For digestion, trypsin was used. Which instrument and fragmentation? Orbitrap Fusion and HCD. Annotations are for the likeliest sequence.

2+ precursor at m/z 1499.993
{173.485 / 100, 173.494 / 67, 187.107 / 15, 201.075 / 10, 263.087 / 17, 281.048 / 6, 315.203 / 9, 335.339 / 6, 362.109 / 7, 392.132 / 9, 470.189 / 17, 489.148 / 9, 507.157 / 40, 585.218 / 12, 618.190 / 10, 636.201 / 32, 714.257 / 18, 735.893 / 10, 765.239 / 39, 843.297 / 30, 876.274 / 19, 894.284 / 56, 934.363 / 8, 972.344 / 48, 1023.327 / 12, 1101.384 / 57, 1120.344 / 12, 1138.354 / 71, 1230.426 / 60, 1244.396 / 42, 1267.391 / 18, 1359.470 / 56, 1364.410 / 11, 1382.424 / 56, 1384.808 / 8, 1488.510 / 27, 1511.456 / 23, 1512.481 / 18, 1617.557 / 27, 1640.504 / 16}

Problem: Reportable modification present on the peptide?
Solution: None to report.

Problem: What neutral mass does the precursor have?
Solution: Mass (neutral) 2997.971 Da, computed as (m/z − 1.00728) × 2.

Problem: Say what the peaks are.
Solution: 1138.354 y9, 1230.426 b10, 1101.384 b9, 894.284 y7, 1382.424 y11, 1359.470 b11, 972.344 b8, 507.157 y4, 765.239 y6, 636.201 y5, 843.297 b7, 1488.510 b12, 1617.557 b13, 1511.456 y12, 876.274 y7-H2O, 714.257 b6, 1267.391 y10, 263.087 y2, 470.189 b4, 1640.504 y13, 1120.344 y9-H2O, 585.218 b5, 1023.327 y8, 1364.410 y11-H2O, 618.190 y5-H2O, 489.148 y4-H2O, 392.132 y3

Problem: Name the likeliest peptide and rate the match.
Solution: NEPEDEEEEEEEEDEDEEEEDEDE (99%)

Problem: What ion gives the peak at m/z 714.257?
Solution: You are looking at b6 at m/z 714.257, which corresponds to the first 6 residues (NEPEDE), charge 1+.

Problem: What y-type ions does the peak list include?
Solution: y2, y3, y4, y5, y6, y7, y8, y9, y10, y11, y12 and y13.